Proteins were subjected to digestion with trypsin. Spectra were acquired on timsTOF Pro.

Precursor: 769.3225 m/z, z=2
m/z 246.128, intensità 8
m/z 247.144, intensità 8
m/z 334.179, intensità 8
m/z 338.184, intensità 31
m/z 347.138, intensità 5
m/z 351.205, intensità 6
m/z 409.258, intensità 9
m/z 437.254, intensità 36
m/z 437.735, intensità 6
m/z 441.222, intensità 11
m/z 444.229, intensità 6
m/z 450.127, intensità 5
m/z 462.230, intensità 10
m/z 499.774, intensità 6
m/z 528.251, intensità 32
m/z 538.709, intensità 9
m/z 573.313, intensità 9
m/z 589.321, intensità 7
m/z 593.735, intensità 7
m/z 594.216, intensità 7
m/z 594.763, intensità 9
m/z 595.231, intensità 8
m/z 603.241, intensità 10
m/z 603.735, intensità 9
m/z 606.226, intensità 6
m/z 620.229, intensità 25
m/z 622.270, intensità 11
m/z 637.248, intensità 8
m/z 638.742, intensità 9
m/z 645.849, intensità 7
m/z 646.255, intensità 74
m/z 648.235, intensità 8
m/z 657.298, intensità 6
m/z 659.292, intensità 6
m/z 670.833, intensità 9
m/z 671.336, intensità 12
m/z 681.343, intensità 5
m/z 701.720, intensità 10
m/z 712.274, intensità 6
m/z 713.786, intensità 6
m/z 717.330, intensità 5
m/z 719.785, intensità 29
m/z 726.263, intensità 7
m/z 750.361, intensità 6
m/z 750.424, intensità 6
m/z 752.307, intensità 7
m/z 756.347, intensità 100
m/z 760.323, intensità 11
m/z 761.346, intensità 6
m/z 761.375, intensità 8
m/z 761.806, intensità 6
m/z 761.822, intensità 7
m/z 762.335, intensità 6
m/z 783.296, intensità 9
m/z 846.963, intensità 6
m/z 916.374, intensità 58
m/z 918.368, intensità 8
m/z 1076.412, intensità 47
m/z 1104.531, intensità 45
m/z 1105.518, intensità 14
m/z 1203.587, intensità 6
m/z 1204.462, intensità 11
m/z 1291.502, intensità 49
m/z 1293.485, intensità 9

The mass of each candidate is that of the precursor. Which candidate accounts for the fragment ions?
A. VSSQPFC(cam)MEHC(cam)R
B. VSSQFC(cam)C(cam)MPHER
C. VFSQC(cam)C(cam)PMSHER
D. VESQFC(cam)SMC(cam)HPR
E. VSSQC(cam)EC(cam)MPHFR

C; VFSQC(cam)C(cam)PMSHER. Tally of matched b and y ions: 1 for A, 2 for B, 15 for C, 1 for D and 1 for E.

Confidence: almost certain
Fragment ions:
756.347,y6+
646.255,y10++
916.374,y7+
1291.502,y10+
1076.412,y8+
528.251,y4+
719.785,y11++
1204.462,y9+
760.323,prec-H2O++
441.222,y3+
622.270,b5+
462.230,b4+
538.709,y8++
637.248,y10-H2O++
334.179,b3+
247.144,b2+
593.735,y9-H2O++
594.216,y9-NH3++
659.292,y5+
444.229,b4-H2O+